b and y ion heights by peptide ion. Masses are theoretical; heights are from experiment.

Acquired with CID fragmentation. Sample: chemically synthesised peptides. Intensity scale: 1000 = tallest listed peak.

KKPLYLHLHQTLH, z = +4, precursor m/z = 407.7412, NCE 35
129.10 | 36 b2^2 / 156.08 | 93 y1 / 185.61 | 1 y3^2 / 212.45 | 11 y5^3 / 234.17 | 7 b4^2 /
248.50 | 1 b6^3 / 249.64 | 61 y4^2 / 257.20 | 6 b2 / 269.16 | 20 y2 / 294.18 | 7 b7^3 /
295.83 | 59 y7^3 / 315.70 | 17 b5^2 / 318.17 | 42 y5^2 / 331.88 | 2 b8^3 / 333.52 | 50 y8^3 /
354.25 | 3 b3 / 370.21 | 46 y3 / 372.24 | 112 b6^2 / 374.71 | 90 y6^2 / 377.57 | 84 b9^3 /
387.88 | 60 y9^3 / 420.25 | 12 b10^3 / 425.57 | 19 y10^3 / 440.77 | 25 b7^2 / 443.24 | 204 y7^2 /
453.93 | 36 b11^3 / 457.92 | 1000 y11^3 / 467.33 | 11 b4 / 497.32 | 17 b8^2 / 498.27 | 65 y4 /
499.78 | 228 y8^2 / 500.62 | 332 y12^3 / 565.85 | 64 b9^2 / 581.31 | 117 y9^2 / 629.87 | 9 b10^2 /
630.40 | 12 b5 / 635.33 | 31 y5 / 637.85 | 25 y10^2 / 680.40 | 21 b11^2 / 686.38 | 40 y11^2 /
743.48 | 2 b6 / 748.41 | 15 y6 / 750.43 | 3 y12^2 / 880.54 | 1 b7 / 885.47 | 2 y7 /
993.62 | 1 b8

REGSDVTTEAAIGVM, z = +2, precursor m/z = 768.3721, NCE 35
249.13 | 8 y2 / 286.15 | 7 b2 / 306.15 | 28 y3 / 343.17 | 9 b3 / 373.18 | 8 b7^2 /
419.23 | 56 y4 / 430.20 | 8 b4 / 488.22 | 13 b9^2 / 490.27 | 25 y5 / 523.74 | 61 b10^2 /
545.23 | 33 b5 / 559.26 | 248 b11^2 / 561.31 | 56 y6 / 615.80 | 286 b12^2 / 644.30 | 750 b6 /
644.31 | 750 b13^2 / 690.35 | 46 y7 / 693.85 | 1000 b14^2 / 745.35 | 156 b7 / 791.40 | 11 y8 /
846.40 | 23 b8 / 892.44 | 24 y9 / 975.44 | 59 b9 / 991.51 | 9 y10 / 1046.47 | 72 b10 /
1106.54 | 4 y11 / 1117.51 | 175 b11 / 1193.57 | 31 y12 / 1230.60 | 186 b12 / 1250.59 | 13 y13 /
1287.62 | 98 b13 / 1379.64 | 2 y14 / 1386.69 | 3 b14

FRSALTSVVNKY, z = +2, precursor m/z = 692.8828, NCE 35
304.18 | 22 b2 / 310.18 | 93 y2 / 355.20 | 3 y6^2 / 382.21 | 5 b7^2 / 391.21 | 17 b3 /
424.22 | 117 y3 / 431.74 | 31 b8^2 / 462.25 | 22 b4 / 462.26 | 22 y8^2 / 481.28 | 16 b9^2 /
523.29 | 78 y4 / 538.30 | 10 b10^2 / 541.30 | 4 y10^2 / 575.33 | 129 b5 / 602.35 | 50 b11^2 /
619.35 | 5 y11^2 / 622.36 | 24 y5 / 676.38 | 138 b6 / 709.39 | 32 y6 / 763.41 | 115 b7 /
810.44 | 41 y7 / 862.48 | 651 b8 / 923.52 | 11 y8 / 961.55 | 1000 b9 / 994.56 | 9 y9 /
1075.59 | 615 b10 / 1081.59 | 41 y10 / 1203.68 | 28 b11 / 1237.69 | 1 y11

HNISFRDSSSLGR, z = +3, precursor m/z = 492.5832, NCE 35
173.12 | 1 y3^2 / 175.12 | 6 y1 / 183.10 | 3 b3^2 / 232.14 | 5 y2 / 252.11 | 103 b2 /
260.15 | 1 y5^2 / 303.66 | 1 y6^2 / 345.22 | 5 y3 / 361.18 | 1 y7^2 / 365.19 | 17 b3 /
378.20 | 14 b6^2 / 432.26 | 13 y4 / 435.71 | 29 b7^2 / 439.23 | 4 y8^2 / 452.23 | 8 b4 /
479.23 | 2 b8^2 / 512.76 | 13 y9^2 / 519.29 | 15 y5 / 522.75 | 6 b9^2 / 556.28 | 107 y10^2 /
566.26 | 4 b10^2 / 599.29 | 40 b5 / 606.32 | 44 y6 / 612.82 | 320 y11^2 / 622.80 | 9 b11^2 /
651.32 | 18 b12^2 / 669.84 | 1000 y12^2 / 721.35 | 14 y7 / 755.39 | 1 b6 / 957.45 | 1 b8

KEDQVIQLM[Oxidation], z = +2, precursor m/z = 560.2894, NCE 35
166.05 | 140 y1 / 251.12 | 2 b4^2 / 258.14 | 8 b2 / 279.14 | 374 y2 / 357.20 | 10 b6^2 /
373.17 | 27 b3 / 407.20 | 553 y3 / 421.22 | 16 b7^2 / 477.77 | 84 b8^2 / 501.23 | 91 b4 /
520.28 | 419 y4 / 600.30 | 438 b5 / 619.35 | 77 y5 / 713.38 | 1000 b6 / 747.41 | 15 y6 /
841.44 | 506 b7 / 862.43 | 19 y7 / 954.53 | 622 b8 / 991.48 | 4 y8

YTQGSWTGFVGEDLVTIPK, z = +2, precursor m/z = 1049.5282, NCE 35
357.25 | 55 y3 / 393.18 | 9 b3 / 450.20 | 22 b4 / 458.30 | 151 y4 / 486.27 | 12 y9^2 /
537.23 | 25 b5 / 557.37 | 60 y5 / 609.34 | 4 y11^2 / 670.45 | 67 y6 / 688.38 | 53 y13^2 /
723.31 | 60 b6 / 781.42 | 17 y14^2 / 785.48 | 111 y7 / 824.36 | 106 b7 / 853.44 | 21 y16^2 /
881.38 | 35 b8 / 914.52 | 117 y8 / 917.47 | 468 y17^2 / 968.00 | 24 y18^2 / 971.54 | 1000 y9 /
1028.45 | 146 b9 / 1070.61 | 441 y10 / 1127.52 | 177 b10 / 1184.54 | 67 b11 / 1217.68 | 217 y11 /
1274.70 | 798 y12 / 1313.58 | 72 b12 / 1375.75 | 619 y13 / 1428.61 | 41 b13 / 1541.69 | 34 b14 /
1561.83 | 289 y14 / 1640.76 | 170 b15 / 1648.86 | 84 y15 / 1705.88 | 167 y16 / 1741.81 | 107 b16 /
1833.94 | 10 y17 / 1854.89 | 385 b17 / 1951.94 | 26 b18

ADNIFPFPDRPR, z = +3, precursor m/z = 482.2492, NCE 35
136.59 | 1 y2^2 / 175.12 | 1 y1 / 187.07 | 27 b2 / 214.64 | 1 y3^2 / 272.15 | 2 y4^2 /
272.17 | 2 y2 / 301.11 | 46 b3 / 320.68 | 6 y5^2 / 394.21 | 8 y6^2 / 414.20 | 132 b4 /
428.27 | 6 y3 / 442.74 | 205 y7^2 / 516.27 | 1000 y8^2 / 543.30 | 11 y4 / 561.27 | 35 b5 /
572.82 | 133 y9^2 / 629.84 | 276 y10^2 / 635.81 | 1 b11^2 / 640.35 | 1 y5 / 658.32 | 1 b6 /
687.35 | 21 y11^2 / 787.42 | 1 y6 / 805.39 | 1 b7 / 1017.47 | 1 b9